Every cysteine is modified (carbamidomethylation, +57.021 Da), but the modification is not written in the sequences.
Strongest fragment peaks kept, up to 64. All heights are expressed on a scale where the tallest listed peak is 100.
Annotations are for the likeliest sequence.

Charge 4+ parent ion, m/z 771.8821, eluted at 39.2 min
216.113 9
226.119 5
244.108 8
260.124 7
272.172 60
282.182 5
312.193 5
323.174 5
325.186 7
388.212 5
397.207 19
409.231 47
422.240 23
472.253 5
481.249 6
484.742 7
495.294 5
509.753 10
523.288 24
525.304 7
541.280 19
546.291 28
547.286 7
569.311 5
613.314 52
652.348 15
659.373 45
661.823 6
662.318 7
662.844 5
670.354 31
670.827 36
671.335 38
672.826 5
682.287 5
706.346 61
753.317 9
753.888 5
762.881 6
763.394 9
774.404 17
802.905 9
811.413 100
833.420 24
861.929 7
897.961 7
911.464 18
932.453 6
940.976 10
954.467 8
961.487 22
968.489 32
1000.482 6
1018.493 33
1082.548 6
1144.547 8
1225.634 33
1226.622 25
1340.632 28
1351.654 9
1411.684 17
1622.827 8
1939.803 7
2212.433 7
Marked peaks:
272.17 y(2)
409.23 y(3)
546.29 y(4)
659.37 y(5)
774.40 y(6)
911.46 y(7)
968.49 y(8)
484.74 y(8)^2
541.28 y(9)^2
1225.63 y(11)
613.31 y(11)^2
1340.63 y(12)
670.83 y(12)^2
1411.68 y(13)
706.35 y(13)^2
762.88 y(14)^2
811.41 y(15)^2
861.93 y(16)^2
940.98 y(18)^2
523.29 b(6)
670.35 b(7)
833.42 b(8)
961.49 b(9)
1018.49 b(10)
661.82 y(12)-18^2
662.32 y(12)-17^2
753.89 y(14)-18^2
802.91 y(15)-17^2
932.45 y(18)-17^2
652.35 b(7)-18
1000.48 b(10)-18
495.29 a(6)
216.11 internal GW-28
226.12 internal PAG
244.11 internal GW
260.12 internal SAT
282.18 internal PIA
312.19 internal TPI
323.17 internal PPAG
325.19 internal PAGV
388.21 internal IHH
397.21 internal PIAN(+0.98)
422.24 internal PPAGV
472.25 internal PAGVF
569.31 internal PPAGVF
671.34 y(12)^2 isotope
Plausible peptides: {"TPPAGVFYQGWSATPIAN(+0.98)GSLGHDIHHPR": "confident, 98%"}
Modifications: deamidation on N18
Formula: C140H202N40O40
Monoisotopic mass: 3083.5002 Da
Bonds covered: 20 of 28
Stretches of unproven order: T1-V6, S12-A13, G19-S20, P28-R29

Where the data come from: The digest was prepared with trypsin. Recorded with HCD fragmentation (instrument: Q Exactive).